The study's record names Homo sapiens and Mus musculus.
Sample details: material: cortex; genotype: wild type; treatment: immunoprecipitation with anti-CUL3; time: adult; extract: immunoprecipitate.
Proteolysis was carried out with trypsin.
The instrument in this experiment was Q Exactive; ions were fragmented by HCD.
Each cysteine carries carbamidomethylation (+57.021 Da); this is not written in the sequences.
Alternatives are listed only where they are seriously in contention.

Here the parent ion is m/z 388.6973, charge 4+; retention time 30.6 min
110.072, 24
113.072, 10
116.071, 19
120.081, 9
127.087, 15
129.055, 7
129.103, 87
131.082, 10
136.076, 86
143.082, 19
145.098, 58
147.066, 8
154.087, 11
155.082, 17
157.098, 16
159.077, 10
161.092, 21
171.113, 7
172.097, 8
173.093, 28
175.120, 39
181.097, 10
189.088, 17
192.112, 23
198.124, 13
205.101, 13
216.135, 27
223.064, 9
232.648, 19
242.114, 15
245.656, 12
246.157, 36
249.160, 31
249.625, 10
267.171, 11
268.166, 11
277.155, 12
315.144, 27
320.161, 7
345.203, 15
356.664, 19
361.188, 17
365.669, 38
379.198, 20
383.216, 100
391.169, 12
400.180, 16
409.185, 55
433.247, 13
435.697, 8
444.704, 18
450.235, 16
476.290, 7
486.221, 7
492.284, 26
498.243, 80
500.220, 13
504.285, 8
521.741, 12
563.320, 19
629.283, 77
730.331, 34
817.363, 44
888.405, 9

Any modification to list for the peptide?
Negative.

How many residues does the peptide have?
The peptide is 14 residues long.

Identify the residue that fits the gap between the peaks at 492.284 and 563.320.
The residue matching the gap of 71.036 is alanine (A), residue mass 71.037.

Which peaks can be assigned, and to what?
110.072  imm(H)
131.082  internal AS-CO
136.076  imm(Y)
145.098  internal AT-CO
155.082  internal AT-H2O
159.077  internal AS
161.092  internal ST-CO
173.093  internal AT
175.120  y1
181.097  b3-H2O++
189.088  internal ST
192.112  y3++
198.124  b2-H2O
216.135  b2
246.157  y2
249.160  internal YL-CO
249.625  y4++
277.155  internal YL
315.144  y5++
356.664  y6-H2O++
361.188  b3-H2O
365.669  y6++
379.198  b3
383.216  y3
400.180  y7-H2O++
409.185  y7++
435.697  y8-H2O++
444.704  y8++
476.290  internal KYLA
486.221  y9-H2O++
492.284  b4
498.243  y4
521.741  y10-H2O++
563.320  b5
629.283  y5
730.331  y6
817.363  y7
888.405  y8

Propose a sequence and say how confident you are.
SKYLATASTMDHAR (secure, 99%)